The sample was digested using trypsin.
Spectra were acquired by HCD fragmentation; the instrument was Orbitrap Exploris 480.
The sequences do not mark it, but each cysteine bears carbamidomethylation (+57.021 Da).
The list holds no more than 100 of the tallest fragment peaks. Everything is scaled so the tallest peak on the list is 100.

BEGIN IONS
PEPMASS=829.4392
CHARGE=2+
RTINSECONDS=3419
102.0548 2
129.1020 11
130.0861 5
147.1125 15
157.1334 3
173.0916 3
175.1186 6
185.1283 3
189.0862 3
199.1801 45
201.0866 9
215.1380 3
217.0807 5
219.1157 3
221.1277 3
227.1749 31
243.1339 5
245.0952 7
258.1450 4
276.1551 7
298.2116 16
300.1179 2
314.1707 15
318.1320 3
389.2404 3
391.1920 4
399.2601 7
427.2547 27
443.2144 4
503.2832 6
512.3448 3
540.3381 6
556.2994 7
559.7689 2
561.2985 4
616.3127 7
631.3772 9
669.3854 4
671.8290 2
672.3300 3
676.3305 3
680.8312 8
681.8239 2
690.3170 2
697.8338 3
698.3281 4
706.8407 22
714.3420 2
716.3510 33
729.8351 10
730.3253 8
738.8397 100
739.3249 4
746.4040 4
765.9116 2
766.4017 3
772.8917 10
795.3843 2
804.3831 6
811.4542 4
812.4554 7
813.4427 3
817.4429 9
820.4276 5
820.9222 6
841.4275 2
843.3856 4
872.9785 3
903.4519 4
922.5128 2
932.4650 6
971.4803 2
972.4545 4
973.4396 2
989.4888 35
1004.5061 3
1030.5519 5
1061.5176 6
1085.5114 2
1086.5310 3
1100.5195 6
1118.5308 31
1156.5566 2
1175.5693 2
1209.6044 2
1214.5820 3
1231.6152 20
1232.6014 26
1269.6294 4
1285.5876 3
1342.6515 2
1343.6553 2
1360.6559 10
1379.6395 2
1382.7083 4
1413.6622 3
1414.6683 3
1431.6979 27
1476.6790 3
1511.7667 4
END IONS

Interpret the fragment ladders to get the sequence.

The neutral mass of the precursor (m/z 829.4392, 2+) is 1656.864 Da.

y series, read from the C-terminus, starting from water plus a proton (19.018):
y1 147.1125: +128.0947 = K
y2 276.1551: +129.0426 = E
y3 389.2404: +113.0853 = L/I
y4 503.2832: +114.0428 = N
y5 631.3772: +128.0940 = K
y6 746.4040: +115.0268 = D
y7 817.4429: +71.0389 = A
y8 932.4650: +115.0221 = D
y9 989.4888: +57.0238 = G
y10 1118.5308: +129.0420 = E
y11 1231.6152: +113.0844 = L/I
y12 1360.6559: +129.0407 = E
y13 1431.6979: +71.0420 = A
From the last y ion to the whole peptide (MH+): 226.17 = possibly L/I + L/I

Starting from a proton (1.007), the b series reads from the N-terminus:
b2 227.1749: +226.1676 = possibly L/I + L/I
b3 298.2116: +71.0367 = A
b4 427.2547: +129.0431 = E
b5 540.3381: +113.0834 = L/I
b6 669.3854: +129.0473 = E
b8 841.4275: +172.0421 = a gap that may be D + G (this step gives no order)
b? 1269.6294: +428.2019 = a stretch of undetermined residues
b? 1382.7083: +113.0789 = L/I
b? 1511.7667: +129.0584 = E
End of the b ladder to MH+ - H2O: 128.09 = K

The steps fix {226.1676}AELEGDADKNLEK, where a mass stands for residues that they leave open. Each L may be isoleucine.

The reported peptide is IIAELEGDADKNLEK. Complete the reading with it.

226.1676: II, 226.168 by calculation
The whole peptide comes to 1656.857 Da, against 1656.864 measured.

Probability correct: 99%
Marked peaks: 147.1125 (y1); 276.1551 (y2); 389.2404 (y3); 503.2832 (y4); 631.3772 (y5); 746.4040 (y6); 817.4429 (y7); 932.4650 (y8); 989.4888 (y9); 1118.5308 (y10); 559.7689 (y10(2+)); 1231.6152 (y11); 616.3127 (y11(2+)); 1360.6559 (y12); 680.8312 (y12(2+)); 1431.6979 (y13); 716.3510 (y13(2+)); 772.8917 (y14(2+)); 227.1749 (b2); 298.2116 (b3); 427.2547 (b4); 540.3381 (b5); 669.3854 (b6); 841.4275 (b8); 1269.6294 (b12); 1382.7083 (b13); 1511.7667 (b14); 129.1020 (y1-18); 130.0861 (y1-17); 258.1450 (y2-18); 971.4803 (y9-18); 972.4545 (y9-17); 1100.5195 (y10-18); 1214.5820 (y11-17); 1342.6515 (y12-18); 671.8290 (y12-18(2+)); 1414.6683 (y13-17); 199.1801 (a2); 399.2601 (a4); 512.3448 (a5); 820.4276 (p-18(2+)); 820.9222 (p-17(2+)); 157.1334 (internal IA-28); 173.0916 (internal AE-28); 185.1283 (internal IA); 201.0866 (internal AE); 215.1380 (internal EL-28); 243.1339 (internal EL); 314.1707 (internal IAE); 443.2144 (internal AELE); 102.0548 (immonium E); 672.3300 (y12-18(2+) iso1); 1343.6553 (y12-18 iso1)